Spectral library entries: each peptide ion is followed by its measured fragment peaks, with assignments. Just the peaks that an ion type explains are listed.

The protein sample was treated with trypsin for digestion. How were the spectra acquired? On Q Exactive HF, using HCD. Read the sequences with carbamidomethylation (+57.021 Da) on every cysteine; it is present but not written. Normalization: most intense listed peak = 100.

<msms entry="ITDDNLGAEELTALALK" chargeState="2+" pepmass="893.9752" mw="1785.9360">
<masses>129.1022 130.0862 147.1128 171.1126 187.1441 197.1285 200.1393 215.1392 217.0817 228.1347 230.0775 260.1971 312.1554 331.2346 332.1089 345.1043 444.3189 445.1951 458.1879 515.3566 531.2413 541.2239 542.2112 559.2353 616.4037 644.3268 654.3099 655.2993 672.3203 729.4932 858.5355 987.5753 1058.6187 1115.6310 1228.7167 1342.7600 1572.8171</masses>
<heights>28 11 27 6 30 9 8 26 8 9 8 15 8 21 10 12 18 9 6 15 10 9 20 25 18 6 14 10 18 12 15 25 20 100 17 6 7</heights>
<ann>"y1-H2O" "y1-NH3" "y1" "LG internal" "a2" "b2-H2O" "NL-CO internal" "b2" "TD internal" "NL internal" "DN internal" "y2" "b3-H2O" "y3" "TDD internal" "DDN internal" "y4" "b4" "DDNL internal" "y5" "a5" "b5-H2O" "b5-NH3" "b5" "y6" "a6" "b6-H2O" "b6-NH3" "b6" "y7" "y8" "y9" "y10" "y11" "y12" "y13" "y15"</ann>
</msms>
Probability: 0.99